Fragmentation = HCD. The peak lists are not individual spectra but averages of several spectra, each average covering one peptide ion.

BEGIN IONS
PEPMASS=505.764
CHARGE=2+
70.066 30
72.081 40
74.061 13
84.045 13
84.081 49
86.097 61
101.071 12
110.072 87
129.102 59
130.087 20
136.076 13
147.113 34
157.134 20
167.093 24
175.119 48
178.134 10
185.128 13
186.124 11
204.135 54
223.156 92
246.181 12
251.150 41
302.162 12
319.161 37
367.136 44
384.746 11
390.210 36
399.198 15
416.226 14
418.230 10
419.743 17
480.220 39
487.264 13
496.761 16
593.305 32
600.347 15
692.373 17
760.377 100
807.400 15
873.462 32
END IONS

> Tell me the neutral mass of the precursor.
The expression (m/z − 1.00728) × 2 evaluates to 1009.513 Da.

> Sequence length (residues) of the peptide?
It contains 9 residues.

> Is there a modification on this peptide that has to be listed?
Yes, specifically carbamidomethylation on C3.

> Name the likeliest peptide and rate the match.
1. HIC(cam)IAPGSR: 99%

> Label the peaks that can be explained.
* 175.119 = y_1
* 416.226 = y_4
* 487.264 = y_5
* 600.347 = y_6
* 760.377 = y_7
* 873.462 = y_8
* 251.150 = b_2
* 399.198 = y_4-NH3
* 223.156 = a_2
* 496.761 = parent-H2O++
* 157.134 = internal-IA-CO
* 185.128 = internal-IA
* 70.066 = immonium P
* 86.097 = immonium L/I
* 110.072 = immonium H